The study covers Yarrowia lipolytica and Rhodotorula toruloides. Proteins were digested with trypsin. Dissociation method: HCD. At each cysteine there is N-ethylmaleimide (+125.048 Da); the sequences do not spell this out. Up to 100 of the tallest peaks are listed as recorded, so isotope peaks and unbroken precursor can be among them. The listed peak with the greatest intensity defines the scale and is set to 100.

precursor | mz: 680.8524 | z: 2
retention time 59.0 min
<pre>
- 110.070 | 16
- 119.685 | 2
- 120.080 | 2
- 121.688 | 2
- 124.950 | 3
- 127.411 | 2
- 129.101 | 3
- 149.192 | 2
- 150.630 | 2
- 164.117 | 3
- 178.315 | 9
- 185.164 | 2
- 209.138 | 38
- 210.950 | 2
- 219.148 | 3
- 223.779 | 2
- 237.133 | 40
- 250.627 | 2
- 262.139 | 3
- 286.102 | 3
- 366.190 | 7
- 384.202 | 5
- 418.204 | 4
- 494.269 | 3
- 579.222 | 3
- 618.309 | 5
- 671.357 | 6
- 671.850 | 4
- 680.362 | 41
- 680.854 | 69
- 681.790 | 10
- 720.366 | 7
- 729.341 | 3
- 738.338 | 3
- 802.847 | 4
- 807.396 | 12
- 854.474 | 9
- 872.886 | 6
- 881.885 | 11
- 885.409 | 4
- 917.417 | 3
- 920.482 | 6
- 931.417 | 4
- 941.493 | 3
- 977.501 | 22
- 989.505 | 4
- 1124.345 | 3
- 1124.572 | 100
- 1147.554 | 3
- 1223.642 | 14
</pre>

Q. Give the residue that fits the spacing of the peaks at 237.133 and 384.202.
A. For a gap of 147.069, the match is phenylalanine (F), with residue mass 147.068.

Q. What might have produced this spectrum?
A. HVFGLSPETFAR (high)

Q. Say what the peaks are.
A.
110.070  imm H
120.080  imm F
209.138  a2
237.133  b2
366.190  b3-H2O
384.202  b3
494.269  y4
671.850  precursor-H2O++
680.854  precursor++
720.366  y6
807.396  y7
920.482  y8
977.501  y9
1124.572  y10
1223.642  y11

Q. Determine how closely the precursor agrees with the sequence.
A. Calculation gives m/z 680.8540, hence an error of -2.4 ppm.

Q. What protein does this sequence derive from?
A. RHTO0S27e00980g1_1 (RHTO0S_27e00980g, A0A061BR29, Rhodotorula toruloides), residues 238 to 249; number of other genes with the same peptide: 2.

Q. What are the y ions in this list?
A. y4, y6, y7, y8, y9, y10 and y11.